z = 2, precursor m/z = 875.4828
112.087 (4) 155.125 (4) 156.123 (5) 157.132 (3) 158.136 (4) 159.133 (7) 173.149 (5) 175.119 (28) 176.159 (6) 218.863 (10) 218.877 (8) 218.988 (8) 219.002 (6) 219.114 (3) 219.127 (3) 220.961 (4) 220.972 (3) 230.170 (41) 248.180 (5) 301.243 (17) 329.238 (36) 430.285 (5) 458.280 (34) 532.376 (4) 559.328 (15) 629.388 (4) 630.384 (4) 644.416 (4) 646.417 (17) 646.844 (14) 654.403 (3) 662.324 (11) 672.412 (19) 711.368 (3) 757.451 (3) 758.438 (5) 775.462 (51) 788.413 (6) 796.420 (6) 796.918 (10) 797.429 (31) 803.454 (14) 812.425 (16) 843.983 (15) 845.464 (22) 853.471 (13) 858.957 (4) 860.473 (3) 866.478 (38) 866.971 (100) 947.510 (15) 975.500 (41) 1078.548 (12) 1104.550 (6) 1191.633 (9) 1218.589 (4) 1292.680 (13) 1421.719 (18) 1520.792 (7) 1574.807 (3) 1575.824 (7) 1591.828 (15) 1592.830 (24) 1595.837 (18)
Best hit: (tmt)-VETLMGDENK(tmt)R
Confidence in the match: very strong, 99%
Chemical formula: C68[13C]8H130N18[15N]2O24S
Precursor error: +0.8 ppm
Backbone bonds with an ion: 10 of 10
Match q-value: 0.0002
Source protein: Polyribonucleotide nucleotidyltransferase (pnp, A0ABX6NLN8)
Protein positions: 372-382
Species: Oceanidesulfovibrio marinus
Measured neutral mass: 1748.951 Da
Matched peaks:
  175.119 y1
  532.376 y2
  646.417 y3
  775.462 y4
  947.510 y6
  1078.548 y7
  1191.633 y8
  1292.680 y9
  646.844 y9++
  1421.719 y10
  711.368 y10++
  329.238 b1
  458.280 b2
  559.328 b3
  672.412 b4
  803.454 b5
  860.473 b6
  975.500 b7
  1104.550 b8
  1218.589 b9
  629.388 y3-NH3
  757.451 y4-H2O
  758.438 y4-NH3
  654.403 b4-H2O
  301.243 a1
  430.285 a2
  644.416 a4
  866.478 precursor-H2O++
  866.971 precursor-NH3++
  112.087 immonium R-NH3
  230.170 tag ion

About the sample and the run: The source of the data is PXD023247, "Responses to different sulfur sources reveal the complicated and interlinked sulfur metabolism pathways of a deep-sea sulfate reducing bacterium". Sample source (organism): Oceanidesulfovibrio marinus. Sample conditions: run type: fraction series; strain: CS1; material: cells. The peptides come from proteins digested with trypsin. Acquisition details: instrument Q Exactive Plus, fragmentation HCD.